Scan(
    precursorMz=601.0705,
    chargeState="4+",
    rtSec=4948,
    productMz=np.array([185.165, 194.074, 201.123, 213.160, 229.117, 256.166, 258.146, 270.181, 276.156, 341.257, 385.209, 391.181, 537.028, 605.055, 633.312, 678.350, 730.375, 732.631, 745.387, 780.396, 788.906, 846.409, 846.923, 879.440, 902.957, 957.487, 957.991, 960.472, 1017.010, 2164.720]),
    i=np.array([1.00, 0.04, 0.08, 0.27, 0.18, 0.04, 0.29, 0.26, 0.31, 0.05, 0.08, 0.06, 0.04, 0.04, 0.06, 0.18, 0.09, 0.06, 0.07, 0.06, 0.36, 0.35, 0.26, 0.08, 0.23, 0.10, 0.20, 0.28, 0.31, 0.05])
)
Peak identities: y2 at 276.156 | y3 at 391.181 | y5 at 633.312 | y12++ at 745.387 | y13++ at 788.906 | y14++ at 846.409 | y15++ at 902.957 | y16++ at 960.472 | y17++ at 1017.010 | y17+++ at 678.350 | y19+++ at 730.375 | b2 at 213.160 | b3 at 270.181 | y2-H2O at 258.146 | y13-NH3++ at 780.396 | a2 at 185.165 | int LD-CO at 201.123 | int LD at 229.117 | int VGV at 256.166 | int GVLD at 385.209
Likeliest peptide: IVGVLDIDSPVKNRFDEIDEK (very high)
Modifications: none | Theoretical neutral mass: 2400.2537 Da | Error: -0.3 ppm | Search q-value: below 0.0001 | Observed mass: 2400.253 Da | Residues whose order the peaks leave open: I1-V2, P10-D16, E17-I18, E20-K21

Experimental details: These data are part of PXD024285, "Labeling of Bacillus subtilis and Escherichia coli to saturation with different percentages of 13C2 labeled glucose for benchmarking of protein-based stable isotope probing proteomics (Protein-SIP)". Organisms in this study: Escherichia coli and Bacillus subtilis subsp. subtilis 6051-HGW. Experimental condition: strain: ATCC 6051; material: cells; medium: Bacillus minimal medium with glucose; treatment: glucose-2-13C labeling; dose: 0% 13C2 glucose (natural abundance). The digestion used trypsin. Data were collected with HCD fragmentation on Q Exactive Plus.